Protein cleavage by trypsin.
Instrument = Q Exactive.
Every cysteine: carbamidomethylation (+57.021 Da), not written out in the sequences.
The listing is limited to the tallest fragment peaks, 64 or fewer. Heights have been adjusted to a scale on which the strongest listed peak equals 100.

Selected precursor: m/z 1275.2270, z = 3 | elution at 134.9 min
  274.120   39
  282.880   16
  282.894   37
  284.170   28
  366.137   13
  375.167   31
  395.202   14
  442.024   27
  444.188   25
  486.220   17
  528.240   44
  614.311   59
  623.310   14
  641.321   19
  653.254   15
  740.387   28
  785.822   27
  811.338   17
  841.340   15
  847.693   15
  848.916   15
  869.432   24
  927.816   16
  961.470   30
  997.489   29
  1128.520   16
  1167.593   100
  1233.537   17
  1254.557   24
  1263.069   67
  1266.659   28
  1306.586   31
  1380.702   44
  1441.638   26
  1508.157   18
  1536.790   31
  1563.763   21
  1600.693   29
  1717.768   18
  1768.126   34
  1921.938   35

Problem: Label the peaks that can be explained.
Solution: 284.170 y2 +HK; 528.240 y4 +DE; 641.321 y5 +L; 740.387 y6 +V; 869.432 y7 +E; 997.489 y8 +Q; 1167.593 y10 +GL; 1266.659 y11 +V; 1380.702 y12 +N; 1536.790 y14 +GV; 848.916 y15^2 +C; 1921.938 y17 +PQ; 961.470 y17^2; 1128.520 y20^2 +SSC; 1263.069 y23^2 +PGD; 1306.586 y24^2 +S; 274.120 b2 +CI; 375.167 b3 +T; 811.338 b6 +SYW; 395.202 y3-H2O; 623.310 y5-H2O; 1254.557 y23-NH3^2; 444.188 b4-H2O

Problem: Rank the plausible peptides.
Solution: CITSYWDQSASPGDSSCPQCGVNVGLQEVLDEHK, 99%

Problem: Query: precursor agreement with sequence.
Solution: Referenced to the computed m/z of 1275.2259, the error is +0.8 ppm.